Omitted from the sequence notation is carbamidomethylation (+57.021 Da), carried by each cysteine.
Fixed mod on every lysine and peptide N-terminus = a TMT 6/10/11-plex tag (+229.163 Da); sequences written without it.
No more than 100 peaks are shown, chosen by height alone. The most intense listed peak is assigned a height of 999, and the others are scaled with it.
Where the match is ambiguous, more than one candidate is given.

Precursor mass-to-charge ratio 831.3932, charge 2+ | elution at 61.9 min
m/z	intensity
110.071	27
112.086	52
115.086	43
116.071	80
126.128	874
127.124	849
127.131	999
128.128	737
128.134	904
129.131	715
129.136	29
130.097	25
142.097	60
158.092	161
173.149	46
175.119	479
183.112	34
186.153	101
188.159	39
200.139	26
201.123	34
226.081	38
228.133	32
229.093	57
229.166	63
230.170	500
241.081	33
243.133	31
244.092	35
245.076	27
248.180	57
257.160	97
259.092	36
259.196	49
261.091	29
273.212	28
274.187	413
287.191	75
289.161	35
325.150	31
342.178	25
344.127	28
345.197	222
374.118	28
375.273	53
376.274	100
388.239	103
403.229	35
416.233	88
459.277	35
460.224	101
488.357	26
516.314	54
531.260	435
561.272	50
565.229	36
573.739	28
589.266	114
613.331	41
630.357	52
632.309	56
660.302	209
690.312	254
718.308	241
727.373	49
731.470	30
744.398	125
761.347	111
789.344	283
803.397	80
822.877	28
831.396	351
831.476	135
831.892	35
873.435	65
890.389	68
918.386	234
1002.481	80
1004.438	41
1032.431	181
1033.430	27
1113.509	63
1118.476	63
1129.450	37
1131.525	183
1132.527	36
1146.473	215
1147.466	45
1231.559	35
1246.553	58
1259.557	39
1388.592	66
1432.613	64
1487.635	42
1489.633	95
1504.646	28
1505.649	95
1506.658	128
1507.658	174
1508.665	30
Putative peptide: GEDEEENNLEVR 0.99
Calculated monoisotopic mass: 1660.7743 Da
Precursor error: -1.5 ppm
Matched intensity: 79%
Bonds covered: 11 of 11
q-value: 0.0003
Source protein: Dolichyl-diphosphooligosaccharide--protein glycosyltransferase subunit 1 (RPN1, P04843)
Protein positions: 90-101
Species: Homo sapiens
Assigned peaks: 175.119 -> y1; 274.187 -> y2; 403.229 -> y3; 516.314 -> y4; 630.357 -> y5; 744.398 -> y6; 873.435 -> y7; 1002.481 -> y8; 1131.525 -> y9; 1246.553 -> y10; 287.191 -> b1; 416.233 -> b2; 531.260 -> b3; 660.302 -> b4; 789.344 -> b5; 918.386 -> b6; 1032.431 -> b7; 1146.473 -> b8; 1259.557 -> b9; 1388.592 -> b10; 158.092 -> y1-NH3; 257.160 -> y2-NH3; 613.331 -> y5-NH3; 727.373 -> y6-NH3; 1113.509 -> y9-H2O; 1129.450 -> b8-NH3; 259.196 -> a1; 388.239 -> a2; 632.309 -> a4; 761.347 -> a5; 890.389 -> a6; 1004.438 -> a7; 1118.476 -> a8; 1231.559 -> a9; 822.877 -> prec-NH3 2+; 831.396 -> prec 2+; 200.139 -> int NL-CO; 226.081 -> int EN-H2O; 228.133 -> int NL; 229.093 -> int NN; 241.081 -> int EE-H2O; 243.133 -> int LE; 244.092 -> int EN; 245.076 -> int ED; 259.092 -> int EE; 342.178 -> int NNL; 374.118 -> int EDE; 112.086 -> imm(R-NH3); 230.170 -> cleaved tag; 126.128 -> reporter ion; 127.124 -> reporter ion; 127.131 -> reporter ion; 128.128 -> reporter ion; 128.134 -> reporter ion; 129.131 -> reporter ion; 129.136 -> reporter ion; 831.892 -> prec 2+ isotope; 1033.430 -> b7 isotope; 1132.527 -> y9 isotope; 1147.466 -> b8 isotope

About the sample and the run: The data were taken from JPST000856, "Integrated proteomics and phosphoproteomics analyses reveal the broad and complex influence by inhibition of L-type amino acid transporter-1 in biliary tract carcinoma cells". organism=Homo sapiens. The sample: strain: HuCCT1; material: biliary tract cancer cells; extract: whole proteome. Proteins were digested with trypsin. The mass spectrometer used for acquisition was Q Exactive.